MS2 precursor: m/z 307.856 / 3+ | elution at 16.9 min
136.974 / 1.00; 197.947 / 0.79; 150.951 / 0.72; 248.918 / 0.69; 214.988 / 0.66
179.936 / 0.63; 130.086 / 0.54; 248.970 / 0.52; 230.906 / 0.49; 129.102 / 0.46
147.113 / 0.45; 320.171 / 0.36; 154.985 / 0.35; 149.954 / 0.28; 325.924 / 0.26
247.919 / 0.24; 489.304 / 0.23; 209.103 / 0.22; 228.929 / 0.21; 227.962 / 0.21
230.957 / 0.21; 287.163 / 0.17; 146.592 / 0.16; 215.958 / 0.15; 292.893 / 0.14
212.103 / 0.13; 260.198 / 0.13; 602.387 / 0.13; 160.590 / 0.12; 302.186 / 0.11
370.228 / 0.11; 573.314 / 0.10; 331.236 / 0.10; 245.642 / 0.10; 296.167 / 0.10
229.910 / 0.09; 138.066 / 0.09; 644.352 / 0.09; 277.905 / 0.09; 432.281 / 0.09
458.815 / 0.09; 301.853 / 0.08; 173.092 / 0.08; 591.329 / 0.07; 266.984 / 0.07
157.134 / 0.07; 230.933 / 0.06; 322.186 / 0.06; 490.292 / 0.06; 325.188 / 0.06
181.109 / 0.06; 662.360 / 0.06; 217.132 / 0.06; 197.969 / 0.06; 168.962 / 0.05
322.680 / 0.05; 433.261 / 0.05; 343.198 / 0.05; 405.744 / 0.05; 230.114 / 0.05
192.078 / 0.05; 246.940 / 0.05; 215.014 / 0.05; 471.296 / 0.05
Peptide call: RYLSAALK (confidence 0.95)
Share of listed intensity explained: 28%; Cleavages seen: 5 of 7; Protein match: BAR/IMD domain-containing adapter protein 2 (BAIAP2, Q9UQB8); Taxon: Homo sapiens; Neutral mass: 920.546 Da; Termini: one end was not made by the enzyme; Residues the ladder does not order: R1-Y2, S4-A5
Marked peaks: 147.113 y1, 260.198 y2, 331.236 y3, 489.304 y5, 602.387 y6, 320.171 b2, 160.590 b2++, 433.261 b3, 217.132 b3++, 591.329 b5, 296.167 b5++, 662.360 b6, 129.102 y1-H2O, 130.086 y1-NH3, 471.296 y5-H2O, 573.314 b5-H2O, 287.163 b5-H2O++, 644.352 b6-H2O, 322.680 b6-H2O++, 301.853 precursor-H2O+++, 212.103 int(SAA-H2O), 230.114 int(SAA), 343.198 int(LSAA)

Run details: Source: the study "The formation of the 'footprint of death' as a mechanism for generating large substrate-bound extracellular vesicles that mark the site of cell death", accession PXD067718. This one is from Homo sapiens. The sample: strain: A431; treatment: BH3-mimetic cocktail (ABT-737 plus S63845); dose: 2.5 µM ABT-737, 0.5 µM S63845. Digestion was done with trypsin. Tandem mass spectra were obtained on Orbitrap Eclipse by means of HCD fragmentation.